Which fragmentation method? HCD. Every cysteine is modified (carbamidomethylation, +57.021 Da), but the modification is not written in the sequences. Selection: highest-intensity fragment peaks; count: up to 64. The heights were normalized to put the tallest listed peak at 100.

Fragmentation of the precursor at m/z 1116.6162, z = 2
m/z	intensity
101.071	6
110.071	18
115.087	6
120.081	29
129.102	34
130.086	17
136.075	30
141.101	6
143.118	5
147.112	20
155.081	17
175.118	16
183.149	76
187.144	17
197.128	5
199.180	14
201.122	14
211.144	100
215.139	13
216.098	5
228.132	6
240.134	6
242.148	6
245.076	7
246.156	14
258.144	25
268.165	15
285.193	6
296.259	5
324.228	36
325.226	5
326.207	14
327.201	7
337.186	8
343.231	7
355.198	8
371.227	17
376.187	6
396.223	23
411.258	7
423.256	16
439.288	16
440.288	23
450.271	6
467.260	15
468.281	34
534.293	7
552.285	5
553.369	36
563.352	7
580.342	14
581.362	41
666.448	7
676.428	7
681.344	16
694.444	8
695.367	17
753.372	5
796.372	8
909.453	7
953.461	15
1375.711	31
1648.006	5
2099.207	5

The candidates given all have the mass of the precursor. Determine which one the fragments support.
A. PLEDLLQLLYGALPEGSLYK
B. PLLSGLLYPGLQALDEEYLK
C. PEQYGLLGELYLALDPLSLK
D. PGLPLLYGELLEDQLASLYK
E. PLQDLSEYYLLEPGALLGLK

Choose B, PLLSGLLYPGLQALDEEYLK.

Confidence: almost certain
Ions assigned: 101.071 is Imm-Q, 129.102 is y(1)-H2O, 130.086 is y(1)-NH3, 136.075 is Imm-Y, 147.112 is y(1), 155.081 is int(PG), 183.149 is a(2), 201.122 is int(LS), 211.144 is b(2), 240.134 is int(LSG-H2O), 242.148 is int(LQ), 245.076 is int(DE), 258.144 is int(LSG), 268.165 is int(PGL), 324.228 is b(3), 371.227 is int(LLSG), 396.223 is int(PGLQ), 411.258 is b(4), 423.256 is y(3), 440.288 is a(5), 450.271 is b(5)-H2O, 467.260 is int(PGLQA), 468.281 is b(5), 534.293 is y(4)-H2O, 553.369 is a(6), 563.352 is b(6)-H2O, 580.342 is int(PGLQAL), 581.362 is b(6), 676.428 is b(7)-H2O, 681.344 is y(5), 694.444 is b(7), 796.372 is y(6), 909.453 is y(7), 1375.711 is y(12)